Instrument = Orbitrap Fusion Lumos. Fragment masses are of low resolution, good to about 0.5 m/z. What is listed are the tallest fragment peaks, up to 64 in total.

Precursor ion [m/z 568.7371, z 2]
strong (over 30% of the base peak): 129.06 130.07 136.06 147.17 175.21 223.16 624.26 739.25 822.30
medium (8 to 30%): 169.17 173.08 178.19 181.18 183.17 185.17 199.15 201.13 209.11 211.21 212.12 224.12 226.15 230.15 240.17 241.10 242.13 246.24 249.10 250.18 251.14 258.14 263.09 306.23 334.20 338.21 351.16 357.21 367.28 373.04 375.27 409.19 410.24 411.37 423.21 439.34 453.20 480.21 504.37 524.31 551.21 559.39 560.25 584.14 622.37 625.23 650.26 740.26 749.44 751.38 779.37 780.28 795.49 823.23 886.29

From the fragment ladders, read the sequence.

Charge 2+ and m/z 568.7371 put the neutral mass of the precursor at 1135.460 Da.

For the y series, read from the C-terminus and start from water plus a proton (19.018):
y1 175.21: +156.19 = R
y2 338.21: +163.00 = Y
y3 409.19: +70.98 = A
y4 480.21: +71.02 = A
y6 624.26: +144.05 = a gap (could be G + S, in either order)
y7 739.25: +114.99 = D
y8 886.29: +147.04 = tentatively F, or M(+15.99)
Last y ion to whole peptide (MH+): 250.18 = a gap (could be C + F, or C + M(+15.99), or H + L/I, or S + Y, in either order)

Sequence with mass gaps: [250.18][147.04]D[144.05]AAYR.

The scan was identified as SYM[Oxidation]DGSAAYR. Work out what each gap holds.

- SY: calculated 250.095, observed 250.18
- M[Oxidation]: calculated 147.035, observed 147.04
- GS: calculated 144.053, observed 144.05
Peptide mass: 1135.460 Da (calculated).

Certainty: near certain
Peak assignments:
immonium Y 136.06
y1 175.21
a2 223.16
b2 251.14
y2 338.21
y3 409.19
y4 480.21
y6 624.26
y6 M+1 625.23
y7 739.25
y7 M+1 740.26
y8 886.29